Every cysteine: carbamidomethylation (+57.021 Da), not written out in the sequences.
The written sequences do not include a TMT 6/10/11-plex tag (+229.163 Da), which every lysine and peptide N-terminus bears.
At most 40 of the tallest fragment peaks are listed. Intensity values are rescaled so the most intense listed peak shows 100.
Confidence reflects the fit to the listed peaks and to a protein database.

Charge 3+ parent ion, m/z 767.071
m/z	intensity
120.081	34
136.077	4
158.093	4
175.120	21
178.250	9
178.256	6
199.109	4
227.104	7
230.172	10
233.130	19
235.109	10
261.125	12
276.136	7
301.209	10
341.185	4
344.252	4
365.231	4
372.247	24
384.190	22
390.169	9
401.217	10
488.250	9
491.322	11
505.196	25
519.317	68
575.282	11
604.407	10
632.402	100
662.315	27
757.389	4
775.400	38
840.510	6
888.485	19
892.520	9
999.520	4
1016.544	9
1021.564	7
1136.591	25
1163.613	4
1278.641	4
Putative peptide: AAFLPYEDFQILSSSPER [0.99]
Formula: C103[13C]4H160N23[15N]O32 | Theoretical neutral mass: 2298.1735 Da | Share of listed intensity explained: 94% | Bonds covered: 15 of 17 | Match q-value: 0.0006 | Taxon: Desulfitobacterium hafniense | Specificity: one end was not made by the enzyme
Peak identities: 632.40: b4, 519.32: b3, 775.40: y7, 120.08: immonium F, 662.32: y6, 1136.59: b8, 505.20: internal-PYED, 372.25: b2, 384.19: y3-NH3, 175.12: y1, 888.49: y8, 233.13: internal-PY-CO, 261.13: internal-PY, 575.28: y5, 491.32: a3, 230.17: cleaved tag, 604.41: a4, 401.22: y3, 301.21: b1, 1016.54: y9, 488.25: y4, 892.52: b6, 390.17: internal-PYE, 227.10: internal-PE, 1021.56: b7, 276.14: internal-FQ, 136.08: immonium Y, 1163.61: y10, 344.25: a2, 199.11: internal-PE-CO, 999.52: y9-NH3, 158.09: y1-NH3, 757.39: y7-H2O, 1278.64: y11

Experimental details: In terms of species, the sample is from Desulfitobacterium hafniense DCB-2. The sample: strain: DCB-2; material: cells; extract: OFF-Gel peptide fraction; fraction: 01. The proteins were cleaved with trypsin. Note that the data were acquired on Orbitrap Fusion Lumos with HCD fragmentation.